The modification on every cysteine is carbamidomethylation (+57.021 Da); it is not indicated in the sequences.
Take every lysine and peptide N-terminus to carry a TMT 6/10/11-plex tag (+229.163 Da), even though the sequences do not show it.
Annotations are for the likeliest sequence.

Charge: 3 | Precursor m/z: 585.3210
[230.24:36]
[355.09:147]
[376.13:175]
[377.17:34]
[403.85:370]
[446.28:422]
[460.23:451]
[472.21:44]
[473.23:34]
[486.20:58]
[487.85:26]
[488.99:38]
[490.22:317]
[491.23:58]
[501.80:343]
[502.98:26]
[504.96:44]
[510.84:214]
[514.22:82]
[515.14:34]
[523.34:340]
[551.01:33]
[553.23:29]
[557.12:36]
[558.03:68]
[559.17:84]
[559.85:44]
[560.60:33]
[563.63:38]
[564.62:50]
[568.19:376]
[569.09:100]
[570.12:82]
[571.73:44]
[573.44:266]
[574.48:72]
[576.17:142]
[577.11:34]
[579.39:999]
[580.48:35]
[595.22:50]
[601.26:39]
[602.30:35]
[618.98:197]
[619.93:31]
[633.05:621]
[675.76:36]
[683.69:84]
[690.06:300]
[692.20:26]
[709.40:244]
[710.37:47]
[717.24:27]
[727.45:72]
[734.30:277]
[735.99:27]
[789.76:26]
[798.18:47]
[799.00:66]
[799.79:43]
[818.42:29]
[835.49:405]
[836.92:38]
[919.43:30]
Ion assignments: y1 (376.13), y2 (490.22), y3 (618.98), y4 (734.30), y5 (835.49), y7²⁺ (523.34), b3 (595.22), b4 (709.40), b4²⁺ (355.09), b5²⁺ (403.85), b6 (919.43), b6²⁺ (460.23), b7²⁺ (510.84), b8²⁺ (568.19), b9²⁺ (633.05), b10²⁺ (690.06), y3-H2O (601.26), y7-H2O²⁺ (514.22), b7-H2O²⁺ (501.80), b8-H2O²⁺ (559.17), parent-H2O³⁺ (579.39), y1 isotope (377.17), y2 isotope (491.23), y3 isotope (619.93), b4 isotope (710.37)
ID: LHDNPLTDENK [99%]
Modifications: only the fixed ones
Molecular formula: C70[13C]8H126N18[15N]2O25
Calculated mass: 1752.9412 Da
Bond coverage: 8 of 10
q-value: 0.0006
Precursor neutral mass: 1752.941 Da
Residues whose order the peaks leave open: L1-D3

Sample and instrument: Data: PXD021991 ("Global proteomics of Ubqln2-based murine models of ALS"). The study's record names Homo sapiens and Mus musculus. Recorded for this sample: material: hippocampus; tmt channels: Ubqln2 knockout and wild type littermates mixed; method: TMT10-plex SPS-MS3, Orbitrap Fusion; fraction: 1. The peptides come from proteins digested with trypsin. The data were collected using CID fragmentation. Fragments were measured at unit resolution, so match them within 0.5 m/z.